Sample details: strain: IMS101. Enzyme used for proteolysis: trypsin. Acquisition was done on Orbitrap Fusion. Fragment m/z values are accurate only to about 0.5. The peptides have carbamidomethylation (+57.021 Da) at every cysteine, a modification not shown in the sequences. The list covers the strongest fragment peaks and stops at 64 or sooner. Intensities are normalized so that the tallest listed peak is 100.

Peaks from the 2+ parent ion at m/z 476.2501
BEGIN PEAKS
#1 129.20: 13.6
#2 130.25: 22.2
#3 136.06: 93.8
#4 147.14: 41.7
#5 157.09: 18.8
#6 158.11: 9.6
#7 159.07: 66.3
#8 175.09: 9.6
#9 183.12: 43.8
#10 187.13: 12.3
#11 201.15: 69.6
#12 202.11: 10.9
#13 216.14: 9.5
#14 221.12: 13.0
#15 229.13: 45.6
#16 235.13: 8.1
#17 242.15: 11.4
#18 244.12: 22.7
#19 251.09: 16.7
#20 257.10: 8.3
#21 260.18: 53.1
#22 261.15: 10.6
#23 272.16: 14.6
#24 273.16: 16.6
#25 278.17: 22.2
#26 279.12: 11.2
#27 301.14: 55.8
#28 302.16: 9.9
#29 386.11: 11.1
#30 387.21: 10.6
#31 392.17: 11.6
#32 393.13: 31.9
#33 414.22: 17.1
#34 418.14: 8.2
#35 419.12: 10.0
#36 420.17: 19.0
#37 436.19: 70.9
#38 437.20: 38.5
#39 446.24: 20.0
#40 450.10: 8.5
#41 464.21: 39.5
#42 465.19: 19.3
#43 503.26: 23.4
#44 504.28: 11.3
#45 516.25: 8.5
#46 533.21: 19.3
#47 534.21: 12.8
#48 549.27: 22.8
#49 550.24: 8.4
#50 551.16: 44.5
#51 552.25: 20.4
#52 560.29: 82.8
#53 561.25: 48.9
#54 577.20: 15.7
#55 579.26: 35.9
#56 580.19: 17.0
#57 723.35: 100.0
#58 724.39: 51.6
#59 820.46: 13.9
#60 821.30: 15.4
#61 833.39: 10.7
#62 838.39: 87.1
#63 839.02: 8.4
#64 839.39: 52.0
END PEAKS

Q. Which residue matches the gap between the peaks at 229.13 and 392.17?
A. A difference of 163.04 is observed; it matches tyrosine (Y), residue mass 163.06.

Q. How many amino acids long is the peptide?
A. Peptide length = 8 residues.

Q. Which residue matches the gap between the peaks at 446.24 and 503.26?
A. gap=57.02; residue=glycine (G); residue mass=57.02

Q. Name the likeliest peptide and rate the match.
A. LDYGGWIK
Confidence in the match: almost certain

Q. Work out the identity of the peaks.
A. 136.06 immonium Y, 147.14 y1, 159.07 immonium W, 201.15 a2, 229.13 b2, 242.15 y2-H2O, 260.18 y2, 392.17 b3, 446.24 y3, 503.26 y4, 560.29 y5, 723.35 y6, 724.39 y6 M+1, 838.39 y7

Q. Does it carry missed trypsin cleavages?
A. Count: 0.

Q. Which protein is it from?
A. Cell wall hydrolase/autolysin (Tery_4034, Q10XH3), residues 310 to 317.

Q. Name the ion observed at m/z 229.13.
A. Peak m/z 229.13 -> b2: the first 2 residues (LD), charge 1+.

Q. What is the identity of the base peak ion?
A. You are looking at y6 at m/z 723.35, which corresponds to the last 6 residues (YGGWIK), charge 1+.